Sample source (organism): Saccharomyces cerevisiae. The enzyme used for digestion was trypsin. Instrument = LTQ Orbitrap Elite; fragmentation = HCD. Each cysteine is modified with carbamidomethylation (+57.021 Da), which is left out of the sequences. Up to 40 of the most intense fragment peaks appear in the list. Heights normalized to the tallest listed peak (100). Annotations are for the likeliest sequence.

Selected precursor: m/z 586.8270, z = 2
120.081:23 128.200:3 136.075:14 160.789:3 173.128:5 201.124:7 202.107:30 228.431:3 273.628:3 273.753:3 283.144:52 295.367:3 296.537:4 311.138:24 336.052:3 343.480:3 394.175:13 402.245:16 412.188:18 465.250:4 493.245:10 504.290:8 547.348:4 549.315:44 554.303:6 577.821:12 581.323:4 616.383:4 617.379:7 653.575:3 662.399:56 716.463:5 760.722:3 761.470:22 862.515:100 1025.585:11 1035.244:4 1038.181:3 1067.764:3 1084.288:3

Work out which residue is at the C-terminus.
Arginine, i.e. R.

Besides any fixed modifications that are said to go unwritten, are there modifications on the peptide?
Nope.

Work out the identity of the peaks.
imm(F) = 120.081; imm(Y) = 136.075; int TV-CO = 173.128; int TV = 201.124; a2 = 283.144; b2 = 311.138; b3-H2O = 394.175; y4 = 402.245; b3 = 412.188; b4-H2O = 493.245; y9-H2O^2+ = 504.290; y5 = 549.315; prec-H2O^2+ = 577.821; y6 = 662.399; y7 = 761.470; y8 = 862.515; y9 = 1025.585

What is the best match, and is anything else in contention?
1. FYTVLFGVAR, probability 99%

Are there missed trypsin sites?
Missed sites: 0.

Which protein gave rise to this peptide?
Citrate synthase, mitochondrial (CIT1, P00890), residues 430 to 439.

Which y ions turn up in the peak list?
y4, y5, y6, y7, y8 and y9.